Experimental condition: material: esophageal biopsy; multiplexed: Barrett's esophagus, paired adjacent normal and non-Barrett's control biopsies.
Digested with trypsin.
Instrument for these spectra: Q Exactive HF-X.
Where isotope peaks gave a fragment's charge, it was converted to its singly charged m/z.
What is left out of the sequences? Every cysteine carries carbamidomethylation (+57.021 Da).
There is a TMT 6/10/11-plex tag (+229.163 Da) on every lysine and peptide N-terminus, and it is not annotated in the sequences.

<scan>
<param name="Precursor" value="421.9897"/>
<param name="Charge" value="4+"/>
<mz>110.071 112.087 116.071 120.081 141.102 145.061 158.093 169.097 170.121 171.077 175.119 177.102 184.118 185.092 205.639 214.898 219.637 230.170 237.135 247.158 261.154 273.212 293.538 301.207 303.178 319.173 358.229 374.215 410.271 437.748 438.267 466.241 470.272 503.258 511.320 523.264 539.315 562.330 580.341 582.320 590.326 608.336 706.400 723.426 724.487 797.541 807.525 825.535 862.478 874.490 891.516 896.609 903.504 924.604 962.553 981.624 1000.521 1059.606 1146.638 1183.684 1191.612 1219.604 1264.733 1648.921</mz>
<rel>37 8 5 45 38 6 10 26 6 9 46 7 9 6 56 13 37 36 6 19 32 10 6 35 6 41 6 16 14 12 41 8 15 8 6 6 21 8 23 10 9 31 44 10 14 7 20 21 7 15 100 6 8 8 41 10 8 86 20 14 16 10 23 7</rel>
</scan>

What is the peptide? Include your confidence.
AHTSPAPAPRPTPR [confident]

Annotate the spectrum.
- y1, 175.119
- y4, 470.272
- y6, 723.426
- y8, 891.516
- y9, 962.553
- y10, 1059.606
- y11, 1146.638
- b1, 301.207
- b2, 438.267
- b2++, 219.637
- b3, 539.315
- y1-NH3, 158.093
- y6-NH3, 706.400
- y8-NH3, 874.490
- y8-NH3++, 437.748
- b3-H2O++, 261.154
- a1, 273.212
- a2, 410.271
- a3, 511.320
- int. PA-CO, 141.102
- int. PA, 169.097
- int. SP, 185.092
- imm. H, 110.071
- imm. R-NH3, 112.087
- tag ion, 230.170

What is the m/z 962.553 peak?
m/z 962.553 = y9; the last 9 residues (APAPRPTPR), charge 1+.

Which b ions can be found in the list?
b1, b2 and b3.